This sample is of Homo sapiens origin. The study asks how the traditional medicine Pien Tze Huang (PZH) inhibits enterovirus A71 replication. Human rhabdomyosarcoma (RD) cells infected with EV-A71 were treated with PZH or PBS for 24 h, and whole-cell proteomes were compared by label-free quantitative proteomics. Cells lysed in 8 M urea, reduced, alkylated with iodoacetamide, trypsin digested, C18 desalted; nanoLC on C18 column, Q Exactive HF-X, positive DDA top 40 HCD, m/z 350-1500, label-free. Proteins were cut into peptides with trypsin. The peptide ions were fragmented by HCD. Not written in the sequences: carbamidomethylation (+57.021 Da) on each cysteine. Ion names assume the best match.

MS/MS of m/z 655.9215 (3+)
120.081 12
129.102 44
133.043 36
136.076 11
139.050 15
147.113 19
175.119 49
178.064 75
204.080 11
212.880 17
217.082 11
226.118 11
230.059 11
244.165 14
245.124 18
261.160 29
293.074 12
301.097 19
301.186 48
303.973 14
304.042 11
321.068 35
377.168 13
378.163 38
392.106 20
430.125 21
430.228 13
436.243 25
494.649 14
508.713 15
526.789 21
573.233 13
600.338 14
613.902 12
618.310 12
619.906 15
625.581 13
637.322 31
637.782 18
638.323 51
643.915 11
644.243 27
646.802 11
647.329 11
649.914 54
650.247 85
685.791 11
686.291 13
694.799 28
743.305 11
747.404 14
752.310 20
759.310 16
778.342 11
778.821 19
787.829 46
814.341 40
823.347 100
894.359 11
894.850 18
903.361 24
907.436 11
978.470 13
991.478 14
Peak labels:
m/z 147.11: y1 +K
m/z 244.17: y2 +P
m/z 301.19: y3 +G
m/z 430.23: y4 +E
m/z 600.34: y6 +AV
m/z 747.40: y7 +F
m/z 907.44: y8 +C
m/z 978.47: y9 +A
m/z 618.31: y11 2+ +KE
m/z 694.80: y12 2+ +D(ca)
m/z 752.31: y13 2+ +D
m/z 787.83: y14 2+ +A
m/z 823.35: y15 2+ +A
m/z 903.36: y16 2+ +C
m/z 321.07: b2 +CC
m/z 392.11: b3 +A
m/z 430.13: b7 2+
m/z 494.65: b8 2+ +E
m/z 129.10: y1-H2O
m/z 685.79: y12-H2O 2+
m/z 686.29: y12-NH3 2+
m/z 743.31: y13-H2O 2+
m/z 778.82: y14-H2O 2+
m/z 814.34: y15-H2O 2+
m/z 894.36: y16-H2O 2+
m/z 894.85: y16-NH3 2+
m/z 133.04: a1
m/z 293.07: a2
m/z 649.91: parent-H2O 3+
m/z 650.25: parent-NH3 3+
m/z 120.08: immonium F
ID: CCAADDKEACFAVEGPK with a calcium ion in place of two protons (+37.947 Da); the site is not settled
Estimated confidence: highly likely, 90%
Source protein: Albumin (ALB, P02769)
Protein positions: 581-597
Species: Bos taurus